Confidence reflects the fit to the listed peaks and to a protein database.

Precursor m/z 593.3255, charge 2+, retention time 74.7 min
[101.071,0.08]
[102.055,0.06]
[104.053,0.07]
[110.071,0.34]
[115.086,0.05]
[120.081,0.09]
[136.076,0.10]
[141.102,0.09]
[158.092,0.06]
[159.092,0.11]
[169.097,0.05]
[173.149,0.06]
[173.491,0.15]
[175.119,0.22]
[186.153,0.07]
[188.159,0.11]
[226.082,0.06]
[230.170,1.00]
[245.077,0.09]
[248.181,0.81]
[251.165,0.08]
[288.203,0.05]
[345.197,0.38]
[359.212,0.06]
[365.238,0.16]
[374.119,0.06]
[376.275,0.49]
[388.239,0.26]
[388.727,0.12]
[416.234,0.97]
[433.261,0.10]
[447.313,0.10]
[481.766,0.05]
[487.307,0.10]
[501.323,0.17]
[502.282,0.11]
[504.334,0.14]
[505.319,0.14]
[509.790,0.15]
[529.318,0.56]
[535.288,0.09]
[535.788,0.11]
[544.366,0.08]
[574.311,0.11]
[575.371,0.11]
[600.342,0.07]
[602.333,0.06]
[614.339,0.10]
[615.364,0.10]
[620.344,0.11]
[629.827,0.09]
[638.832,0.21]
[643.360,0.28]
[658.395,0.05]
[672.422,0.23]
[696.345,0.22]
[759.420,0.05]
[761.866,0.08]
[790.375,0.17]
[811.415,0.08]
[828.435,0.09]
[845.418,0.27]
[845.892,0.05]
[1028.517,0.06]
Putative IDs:
- [+229.1629]-EGVSYVFR 95%
Mods: a TMT 6/10/11-plex tag on the N-terminus; Elemental formula: C52[13C]4H85N12[15N]O15; Precursor error: -2.4 ppm; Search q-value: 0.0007; Precursor neutral mass: 1184.636 Da
Matched peaks:
ion	m/z
y1	175.119
b1	359.212
b2	416.234
b4	602.333
y1-NH3	158.092
a2	388.239
a3	487.307
immonium E	102.055
immonium F	120.081
immonium Y	136.076
tag ion	230.170

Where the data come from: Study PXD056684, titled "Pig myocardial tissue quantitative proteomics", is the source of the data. The sample was taken from Sus scrofa domesticus. Recorded for this sample: strain: Large White; material: myocardial tissue. The protease used was trypsin. The instrument in this experiment was Orbitrap Fusion; ions were fragmented by HCD.